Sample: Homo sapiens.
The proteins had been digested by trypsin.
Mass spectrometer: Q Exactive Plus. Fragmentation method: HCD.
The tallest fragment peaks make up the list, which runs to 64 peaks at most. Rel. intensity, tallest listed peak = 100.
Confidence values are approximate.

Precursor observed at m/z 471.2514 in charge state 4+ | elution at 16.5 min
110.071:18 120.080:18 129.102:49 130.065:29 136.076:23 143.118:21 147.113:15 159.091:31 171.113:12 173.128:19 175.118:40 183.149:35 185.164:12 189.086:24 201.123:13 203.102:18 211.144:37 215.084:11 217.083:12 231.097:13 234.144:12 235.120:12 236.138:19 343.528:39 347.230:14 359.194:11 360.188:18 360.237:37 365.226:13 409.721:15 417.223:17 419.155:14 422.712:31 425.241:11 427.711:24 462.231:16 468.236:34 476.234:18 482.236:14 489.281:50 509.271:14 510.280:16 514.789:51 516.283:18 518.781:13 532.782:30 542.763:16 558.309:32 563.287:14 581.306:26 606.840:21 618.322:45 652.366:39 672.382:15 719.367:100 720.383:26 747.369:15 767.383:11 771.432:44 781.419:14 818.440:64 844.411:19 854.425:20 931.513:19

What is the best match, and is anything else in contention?
#1 SEHKVWSPLVTEEGKR 0.99

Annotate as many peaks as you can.
110.071	immonium H
159.091	immonium W
173.128	int(VT-CO)
175.118	y1
183.149	int(PL-CO)
189.086	a2
201.123	int(VT)
203.102	int(TE-CO)
211.144	int(PL)
217.083	b2
231.097	int(TE)
236.138	y4-H2O²⁺
343.528	y9³⁺
360.188	y6²⁺
360.237	y3
409.721	y7²⁺
427.711	b7²⁺
476.234	b8²⁺
482.236	b4
489.281	y4
510.280	y13³⁺
514.789	y9²⁺
532.782	b9²⁺
558.309	y10²⁺
563.287	b5-H2O
581.306	b5
618.322	y5
719.367	y6
767.383	b6
818.440	y7
854.425	b7
931.513	y8

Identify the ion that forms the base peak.
The peak at m/z 719.367 is y6: the last 6 residues (TEEGKR), charge 1+.

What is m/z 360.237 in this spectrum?
Assignment for m/z 360.237: y3, i.e. the last 3 residues (GKR), charge 1+.

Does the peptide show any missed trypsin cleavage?
2, on the C-terminal side of K4 and K15.